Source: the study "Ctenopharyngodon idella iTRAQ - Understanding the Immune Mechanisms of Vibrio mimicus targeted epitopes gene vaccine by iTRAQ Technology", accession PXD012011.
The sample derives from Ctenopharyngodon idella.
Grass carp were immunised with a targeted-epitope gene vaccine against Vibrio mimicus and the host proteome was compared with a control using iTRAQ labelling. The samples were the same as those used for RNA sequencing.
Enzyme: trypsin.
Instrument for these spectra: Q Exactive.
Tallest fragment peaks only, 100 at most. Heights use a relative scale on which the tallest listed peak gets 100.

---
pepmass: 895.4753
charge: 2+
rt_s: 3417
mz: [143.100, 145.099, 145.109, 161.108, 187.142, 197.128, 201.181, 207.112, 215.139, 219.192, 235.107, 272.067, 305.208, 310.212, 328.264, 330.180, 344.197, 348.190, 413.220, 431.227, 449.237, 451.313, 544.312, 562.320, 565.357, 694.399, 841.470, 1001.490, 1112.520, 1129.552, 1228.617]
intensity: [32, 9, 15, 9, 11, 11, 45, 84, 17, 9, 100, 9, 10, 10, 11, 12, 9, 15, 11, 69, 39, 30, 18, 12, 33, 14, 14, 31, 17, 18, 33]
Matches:
1. SFLTLVQC(+57.02)FENK(+304.21) (99%)
Modifications: carbamidomethylation on C8 and an iTRAQ 8-plex tag on K12; Calculated monoisotopic mass: 1788.9387 Da; Mass error: -1.5 ppm; Matched intensity: 76%; Protein's organism: Ctenopharyngodon idella; Observed mass: 1788.936 Da
Peak labels: 187.142 is int LT-CO; 197.128 is int LT-H2O; 207.112 is a2; 215.139 is int LT; 235.107 is b2; 330.180 is b3-H2O; 348.190 is b3; 431.227 is b4-H2O; 449.237 is b4; 451.313 is y1; 544.312 is b5-H2O; 562.320 is b5; 565.357 is y2; 694.399 is y3; 841.470 is y4; 1001.490 is y5; 1112.520 is y6-NH3; 1129.552 is y6; 1228.617 is y7